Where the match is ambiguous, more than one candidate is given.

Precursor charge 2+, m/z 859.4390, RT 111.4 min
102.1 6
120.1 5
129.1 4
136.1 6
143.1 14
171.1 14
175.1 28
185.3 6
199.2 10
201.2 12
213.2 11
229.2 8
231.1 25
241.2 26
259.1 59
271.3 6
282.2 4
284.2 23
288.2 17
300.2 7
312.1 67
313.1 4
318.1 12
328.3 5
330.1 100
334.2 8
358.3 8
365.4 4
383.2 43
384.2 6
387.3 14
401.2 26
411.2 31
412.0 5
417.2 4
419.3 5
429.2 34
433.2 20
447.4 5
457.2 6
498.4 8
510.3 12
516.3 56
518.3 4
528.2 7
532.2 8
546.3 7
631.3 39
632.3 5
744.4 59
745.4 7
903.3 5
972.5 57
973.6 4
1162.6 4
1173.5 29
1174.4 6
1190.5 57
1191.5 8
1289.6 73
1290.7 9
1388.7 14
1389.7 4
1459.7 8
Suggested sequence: EEAVVW[+31.9898]DILDEVIR
How sure: 90%
Modified residues: dioxidation on W6 | Chemical formula: C76H120N18O27 | Calculated mass: 1716.8570 Da | Precursor error: +3.7 ppm | Bond coverage: 11 of 13 | Neutral mass: 1716.863 Da | Residues the ladder does not order: D7-I8
Interpreted peaks:
102.1 6 a1
120.1 5 ?
129.1 4 ?
136.1 6 ?
143.1 14 ?
171.1 14 ?
175.1 28 y1
185.3 6 ?
199.2 10 ?
201.2 12 ?
213.2 11 ?
229.2 8 ?
231.1 25 a2
241.2 26 b2-H2O
259.1 59 b2
271.3 6 ?
282.2 4 ?
284.2 23 ?
288.2 17 y2
300.2 7 ?
312.1 67 b3-H2O
313.1 4 ?
318.1 12 ?
328.3 5 ?
330.1 100 b3
334.2 8 ?
358.3 8 ?
365.4 4 ?
383.2 43 ?
384.2 6 ?
387.3 14 y3
401.2 26 a4
411.2 31 b4-H2O
412.0 5 ?
417.2 4 ?
419.3 5 ?
429.2 34 b4
433.2 20 ?
447.4 5 ?
457.2 6 ?
498.4 8 y4-H2O
510.3 12 b5-H2O
516.3 56 y4
518.3 4 ?
528.2 7 b5
532.2 8 ?
546.3 7 ?
631.3 39 y5
632.3 5 y5 isotope
744.4 59 y6
745.4 7 y6 isotope
903.3 5 ?
972.5 57 y8
973.6 4 y8 isotope
1162.6 4 ?
1173.5 29 y9-NH3
1174.4 6 y9-NH3 isotope
1190.5 57 y9
1191.5 8 y9 isotope
1289.6 73 y10
1290.7 9 y10 isotope
1388.7 14 y11
1389.7 4 y11 isotope
1459.7 8 y12

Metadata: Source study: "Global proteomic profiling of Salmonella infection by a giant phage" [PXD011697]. The sample material stems from Salmonella phage SPN3US. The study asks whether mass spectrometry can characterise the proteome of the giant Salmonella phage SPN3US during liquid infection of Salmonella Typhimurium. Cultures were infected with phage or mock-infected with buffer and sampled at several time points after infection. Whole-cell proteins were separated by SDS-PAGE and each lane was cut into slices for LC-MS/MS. Sample details: material: cells; medium: M9CA medium with glucose. Proteins were proteolysed with trypsin. Instrument = Orbitrap Fusion Lumos. Expect fragment mass errors of up to 0.5 m/z.